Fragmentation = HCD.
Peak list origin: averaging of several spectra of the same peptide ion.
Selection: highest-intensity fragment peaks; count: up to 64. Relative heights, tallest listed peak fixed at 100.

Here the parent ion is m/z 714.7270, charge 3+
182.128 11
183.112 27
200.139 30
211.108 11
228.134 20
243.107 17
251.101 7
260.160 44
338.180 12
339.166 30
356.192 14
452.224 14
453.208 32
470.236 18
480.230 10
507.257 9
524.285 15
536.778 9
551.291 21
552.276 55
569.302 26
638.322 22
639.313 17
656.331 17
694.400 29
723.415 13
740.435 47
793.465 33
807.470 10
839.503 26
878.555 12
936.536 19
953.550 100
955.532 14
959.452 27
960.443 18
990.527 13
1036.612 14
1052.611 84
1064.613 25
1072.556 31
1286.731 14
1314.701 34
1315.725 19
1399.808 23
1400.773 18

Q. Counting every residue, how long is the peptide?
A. Peptide length = 19 residues.

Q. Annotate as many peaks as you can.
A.
260.160 y2
740.435 y6
839.503 y7
953.550 y8
1052.611 y9
228.134 b2
356.192 b3
470.236 b4
569.302 b5
656.331 b6
723.415 y6-NH3
936.536 y8-NH3
211.108 b2-NH3
338.180 b3-H2O
339.166 b3-NH3
452.224 b4-H2O
453.208 b4-NH3
551.291 b5-H2O
552.276 b5-NH3
638.322 b6-H2O
639.313 b6-NH3
959.452 b9-H2O
960.443 b9-NH3
1072.556 b10-H2O
200.139 a2
243.107 int(QN)
251.101 int(SY)

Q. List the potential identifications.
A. QVQNVSYGTIVNVRPVQIQ [very high]